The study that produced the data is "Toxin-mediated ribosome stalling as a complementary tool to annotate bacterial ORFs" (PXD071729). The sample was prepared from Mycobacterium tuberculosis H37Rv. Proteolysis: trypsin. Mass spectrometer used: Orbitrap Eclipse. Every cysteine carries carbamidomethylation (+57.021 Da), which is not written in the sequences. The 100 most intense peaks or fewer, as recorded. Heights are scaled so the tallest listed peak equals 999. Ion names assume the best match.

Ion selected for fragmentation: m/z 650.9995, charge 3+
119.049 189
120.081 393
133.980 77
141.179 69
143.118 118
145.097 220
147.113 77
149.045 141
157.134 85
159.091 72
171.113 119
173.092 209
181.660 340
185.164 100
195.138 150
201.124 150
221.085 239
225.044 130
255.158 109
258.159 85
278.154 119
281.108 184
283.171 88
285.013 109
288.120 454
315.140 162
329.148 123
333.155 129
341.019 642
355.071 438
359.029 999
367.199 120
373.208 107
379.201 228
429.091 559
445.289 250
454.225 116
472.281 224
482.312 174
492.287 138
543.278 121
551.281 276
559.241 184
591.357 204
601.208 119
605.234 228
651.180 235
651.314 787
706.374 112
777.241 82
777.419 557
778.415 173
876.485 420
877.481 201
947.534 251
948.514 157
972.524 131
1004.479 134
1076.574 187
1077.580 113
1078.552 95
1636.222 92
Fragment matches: 147.11 (y1 +K), 278.15 (y2 +M), 379.20 (y3 +T), 492.29 (y4 +L), 591.36 (y5 +V), 706.37 (y6 +D), 777.42 (y7 +A), 876.49 (y8 +V), 947.53 (y9 +A), 1076.57 (y10 +E), 173.09 (b2 +TA), 288.12 (b3 +D), 543.28 (b6 +IAA), 1004.48 (b10), 454.23 (b5-H2O), 145.10 (a2), 329.15 (int(QEA)), 333.16 (int(GFQ)), 120.08 (F immonium), 778.42 (y7 isotope), 1077.58 (y10 isotope)
Interpretation: TADIAAGFQEAVADVLTMK
How sure: secure, 99%
Competing matches: none found
Formula: C85H139N21O29S
Theoretical neutral mass: 1949.9768 Da
Explained intensity: 34%
Protein's organism: Mycobacterium tuberculosis
Precursor neutral mass: 1949.977 Da